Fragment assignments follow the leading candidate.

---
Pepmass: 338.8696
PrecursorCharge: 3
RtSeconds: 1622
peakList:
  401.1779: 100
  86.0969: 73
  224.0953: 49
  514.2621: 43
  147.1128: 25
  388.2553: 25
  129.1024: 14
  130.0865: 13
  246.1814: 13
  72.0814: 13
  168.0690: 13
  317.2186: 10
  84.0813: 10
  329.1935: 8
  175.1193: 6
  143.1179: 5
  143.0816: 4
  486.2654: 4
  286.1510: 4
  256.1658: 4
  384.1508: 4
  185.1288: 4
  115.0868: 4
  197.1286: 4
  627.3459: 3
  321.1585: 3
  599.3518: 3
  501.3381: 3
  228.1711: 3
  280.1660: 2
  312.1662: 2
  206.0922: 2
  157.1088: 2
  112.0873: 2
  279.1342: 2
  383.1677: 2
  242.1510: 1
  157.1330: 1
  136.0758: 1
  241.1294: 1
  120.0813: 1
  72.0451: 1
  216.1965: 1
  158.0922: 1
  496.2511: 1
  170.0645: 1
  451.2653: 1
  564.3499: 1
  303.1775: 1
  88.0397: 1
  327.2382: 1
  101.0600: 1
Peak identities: {"147.1128": "y1 +K", "246.1814": "y2 +V", "317.2186": "y3 +A", "388.2553": "y4 +A", "501.3381": "y5 +L", "286.1510": "b2 +RE", "401.1779": "b3 +D", "514.2621": "b4 +L", "627.3459": "b5 +L", "129.1024": "y1-18", "130.0865": "y1-17", "228.1711": "y2-18", "383.1677": "b3-18", "384.1508": "b3-17", "496.2511": "b4-18", "486.2654": "a4", "599.3518": "a5", "115.0868": "int(AA-28)", "143.0816": "int(AA)", "157.1330": "int(LA-28)", "185.1288": "int(LA)", "242.1510": "int(AAV)", "256.1658": "int(LAA)", "72.0814": "immonium V", "84.0813": "immonium K-17", "86.0969": "immonium L/I", "88.0397": "immonium D", "112.0873": "immonium R-17"}
ID: REDLLAAVK
Est. probability: 99%
Calculated mass: 1013.5869 Da | Explained intensity: 78% | Bonds covered: 7 of 8 | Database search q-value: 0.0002 | From protein: Collagen alpha-1(XII) chain (Col12a1, Q60847) | Residues: 200-208 | Protein's organism: Mus musculus | Precursor neutral mass: 1013.587 Da | Stretches of unproven order: R1-E2

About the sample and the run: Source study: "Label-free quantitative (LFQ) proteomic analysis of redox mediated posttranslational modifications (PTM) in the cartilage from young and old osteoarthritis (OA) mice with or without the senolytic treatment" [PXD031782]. In terms of species, the sample is from Mus musculus. The study asks whether intra-articular senolytic treatment (UBX0101, a p53/MDM2 interaction inhibitor) changes oxidative post-translational modifications (advanced glycation and lipoxidation end products) and protein abundance in knee joint cartilage of young and aged mice with surgically induced osteoarthritis. Young (10 week) and aged (19 month) male mice received anterior cruciate ligament transection and then vehicle or UBX0101 injections, and cartilage proteins were analysed by label-free proteomics. Recorded for this sample: strain: C57BL/6; material: knee joint cartilage; health: osteoarthritis (anterior cruciate ligament transection). The digest was prepared with trypsin. Spectra were acquired on Q Exactive HF.